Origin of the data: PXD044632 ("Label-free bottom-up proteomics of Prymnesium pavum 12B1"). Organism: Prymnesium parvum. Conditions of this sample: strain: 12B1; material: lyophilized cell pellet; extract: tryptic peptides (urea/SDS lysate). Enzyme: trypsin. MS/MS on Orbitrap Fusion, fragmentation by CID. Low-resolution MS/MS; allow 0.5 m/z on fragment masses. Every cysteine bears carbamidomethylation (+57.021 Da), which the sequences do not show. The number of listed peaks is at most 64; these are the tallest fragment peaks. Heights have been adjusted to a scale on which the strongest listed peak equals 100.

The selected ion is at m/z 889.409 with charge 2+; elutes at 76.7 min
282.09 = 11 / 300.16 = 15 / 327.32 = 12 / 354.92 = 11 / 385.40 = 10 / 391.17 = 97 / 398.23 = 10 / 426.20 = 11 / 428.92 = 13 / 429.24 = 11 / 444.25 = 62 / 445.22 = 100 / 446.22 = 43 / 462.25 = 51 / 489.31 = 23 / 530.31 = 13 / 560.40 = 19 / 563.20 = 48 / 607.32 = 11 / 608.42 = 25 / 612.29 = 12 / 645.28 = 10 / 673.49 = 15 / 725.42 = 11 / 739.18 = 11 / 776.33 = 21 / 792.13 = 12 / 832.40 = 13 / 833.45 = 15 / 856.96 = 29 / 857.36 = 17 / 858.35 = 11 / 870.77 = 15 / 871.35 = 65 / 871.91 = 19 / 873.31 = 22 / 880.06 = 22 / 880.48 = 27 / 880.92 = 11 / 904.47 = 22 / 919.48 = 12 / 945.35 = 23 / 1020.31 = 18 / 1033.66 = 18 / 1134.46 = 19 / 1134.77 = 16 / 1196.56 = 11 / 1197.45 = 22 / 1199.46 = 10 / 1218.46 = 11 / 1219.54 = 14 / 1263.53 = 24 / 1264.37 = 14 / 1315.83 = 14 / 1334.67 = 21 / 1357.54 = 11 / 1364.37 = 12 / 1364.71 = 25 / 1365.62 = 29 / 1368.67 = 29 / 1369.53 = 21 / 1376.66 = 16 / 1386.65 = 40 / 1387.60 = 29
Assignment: LLGCDADEACIASGAVR
Certainty: 0.99
Modified residues: only the fixed ones
Theoretical neutral mass: 1776.8135 Da
Backbone bonds with an ion: 10 of 16
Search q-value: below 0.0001
Protein's organism: Prymnesium parvum
Matched peaks: 489.31 = y5, 560.40 = y6, 673.49 = y7, 833.45 = y8, 904.47 = y9, 1033.66 = y10, 1219.54 = y12, 1334.67 = y13, 776.33 = y15^2, 444.25 = b4, 945.35 = b9, 1218.46 = b11, 1376.66 = b13, 327.32 = y3-H2O, 426.20 = b4-H2O, 612.29 = b6-H2O, 880.48 = prec-H2O^2